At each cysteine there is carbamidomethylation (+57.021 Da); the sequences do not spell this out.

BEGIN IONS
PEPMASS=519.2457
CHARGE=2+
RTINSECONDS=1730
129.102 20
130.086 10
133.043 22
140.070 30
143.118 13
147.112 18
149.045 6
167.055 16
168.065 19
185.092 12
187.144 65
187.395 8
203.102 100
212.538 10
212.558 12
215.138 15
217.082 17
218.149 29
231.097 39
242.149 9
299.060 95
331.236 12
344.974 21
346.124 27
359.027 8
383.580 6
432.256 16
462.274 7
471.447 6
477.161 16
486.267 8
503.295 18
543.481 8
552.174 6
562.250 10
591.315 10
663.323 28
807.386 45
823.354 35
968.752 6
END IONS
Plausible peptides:
  TESEEMLAK - almost certain
Modifications: none | Chemical formula: C42H72N10O18S | Error: +2.1 ppm | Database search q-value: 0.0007 | Protein's organism: Escherichia coli | Residues the ladder does not order: T1-E2, S3-E4
Assignments: {"y1-H2O": 129.102, "y1-NH3": 130.086, "y1": 147.112, "a2": 203.102, "y2": 218.149, "b2": 231.097, "y3": 331.236, "int(ESE)": 346.124, "y4": 462.274, "int(SEEM)": 477.161, "y5": 591.315, "y7": 807.386}

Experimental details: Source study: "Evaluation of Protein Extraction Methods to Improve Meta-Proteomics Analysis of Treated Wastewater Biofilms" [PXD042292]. Lysis at 99 °C in method-specific buffer, TCA precipitation, acetone washes, urea resuspension, FASP trypsin digestion, C18 desalting; nanoLC on PepMap C18 (98 min gradient), Q Exactive HF, DDA top-20 HCD. Enzyme: trypsin. MS instrument: Q Exactive HF.